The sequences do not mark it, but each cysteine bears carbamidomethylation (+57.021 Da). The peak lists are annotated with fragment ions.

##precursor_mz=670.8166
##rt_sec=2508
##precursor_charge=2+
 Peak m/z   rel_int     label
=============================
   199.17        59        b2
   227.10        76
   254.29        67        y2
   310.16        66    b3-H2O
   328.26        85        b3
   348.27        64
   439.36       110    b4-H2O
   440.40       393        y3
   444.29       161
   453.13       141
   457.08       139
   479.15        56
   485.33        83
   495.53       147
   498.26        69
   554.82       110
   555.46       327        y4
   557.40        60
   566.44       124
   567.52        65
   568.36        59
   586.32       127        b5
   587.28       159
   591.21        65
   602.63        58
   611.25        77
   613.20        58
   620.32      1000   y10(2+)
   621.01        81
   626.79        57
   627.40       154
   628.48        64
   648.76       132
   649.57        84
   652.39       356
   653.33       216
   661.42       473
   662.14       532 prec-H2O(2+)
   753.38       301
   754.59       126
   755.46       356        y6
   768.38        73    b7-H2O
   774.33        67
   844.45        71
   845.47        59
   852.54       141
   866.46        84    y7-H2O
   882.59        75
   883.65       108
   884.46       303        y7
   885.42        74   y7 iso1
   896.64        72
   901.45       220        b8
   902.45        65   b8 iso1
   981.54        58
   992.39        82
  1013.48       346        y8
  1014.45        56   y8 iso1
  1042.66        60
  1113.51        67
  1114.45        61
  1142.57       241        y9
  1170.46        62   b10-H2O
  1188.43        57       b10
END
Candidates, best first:
1. TPEEESIDWTK(+6.02) - high
Modified residues: a heavy SILAC label on K11; Elemental formula: C52[13C]6H87N13O23; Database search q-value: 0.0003; Protein: Vesicular integral-membrane protein VIP36 (Lman2, Q9DBH5); Location: 283-293; Neutral mass: 1339.619 Da

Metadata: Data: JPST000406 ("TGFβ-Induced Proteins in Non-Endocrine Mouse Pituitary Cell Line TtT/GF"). Sample from Mus musculus. Conditions of this sample: strain: TtT/GF; material: cultured cells; silac mix: vehicle (light) and TGFβ (heavy); fraction: fraction 1. Protease: trypsin. Run on LTQ Orbitrap. Expect fragment mass errors of up to 0.5 m/z.